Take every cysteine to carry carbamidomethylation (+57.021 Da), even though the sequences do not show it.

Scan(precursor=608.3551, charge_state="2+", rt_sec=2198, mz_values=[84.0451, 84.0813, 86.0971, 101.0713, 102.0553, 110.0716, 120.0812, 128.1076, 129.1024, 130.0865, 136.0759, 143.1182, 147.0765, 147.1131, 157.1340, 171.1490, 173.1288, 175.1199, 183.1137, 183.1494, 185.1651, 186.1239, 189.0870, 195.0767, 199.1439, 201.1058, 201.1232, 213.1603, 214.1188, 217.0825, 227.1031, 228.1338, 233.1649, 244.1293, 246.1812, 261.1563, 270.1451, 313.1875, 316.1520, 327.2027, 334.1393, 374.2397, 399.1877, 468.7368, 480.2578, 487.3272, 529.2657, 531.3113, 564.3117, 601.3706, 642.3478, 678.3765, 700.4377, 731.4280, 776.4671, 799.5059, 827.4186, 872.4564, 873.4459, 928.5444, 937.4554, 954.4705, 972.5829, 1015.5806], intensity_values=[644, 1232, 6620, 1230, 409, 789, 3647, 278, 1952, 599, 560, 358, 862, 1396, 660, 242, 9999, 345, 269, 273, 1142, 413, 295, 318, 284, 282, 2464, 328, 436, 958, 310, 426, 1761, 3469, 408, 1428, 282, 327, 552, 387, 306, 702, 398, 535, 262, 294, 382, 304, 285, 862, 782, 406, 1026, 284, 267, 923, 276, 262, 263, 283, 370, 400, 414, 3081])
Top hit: TVSEVVNILNK - very strong
Formula: C53H94N14O18
Bonds covered: 9 of 10
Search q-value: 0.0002
From protein: Acetate kinase (ackA, B0M9X0)
Location: 261-271
Protein's organism: Anaerostipes caccae
Stretches of unproven order: T1-V2
Peaks accounted for: imm E-H2O 84.0451; imm K-NH3 84.0813; imm L/I 86.0971; imm E 102.0553; y(1)-H2O 129.1024; y(1)-NH3 130.0865; y(1) 147.1131; int. VV-CO 171.1490; a(2) 173.1288; b(2)-H2O 183.1137; int. VN-CO 186.1239; int. SE-CO 189.0870; int. VV 199.1439; b(2) 201.1232; int. VN 214.1188; int. SE 217.0825; int. NI 228.1338; y(2)-NH3 244.1293; y(2) 261.1563; b(3)-H2O 270.1451; int. VVN 313.1875; int. VSE 316.1520; int. VNI 327.2027; y(3) 374.2397; b(4)-H2O 399.1877; y(4) 487.3272; y(5) 601.3706; y(6) 700.4377; y(7) 799.5059; y(8) 928.5444; y(9) 1015.5806

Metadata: Species in the dataset: Anaerostipes caccae and Pseudoramibacter alactolyticus. The sample: material: cells; time: mid-exponential phase. Proteolytic enzyme: trypsin. Data were collected with HCD fragmentation on Q Exactive.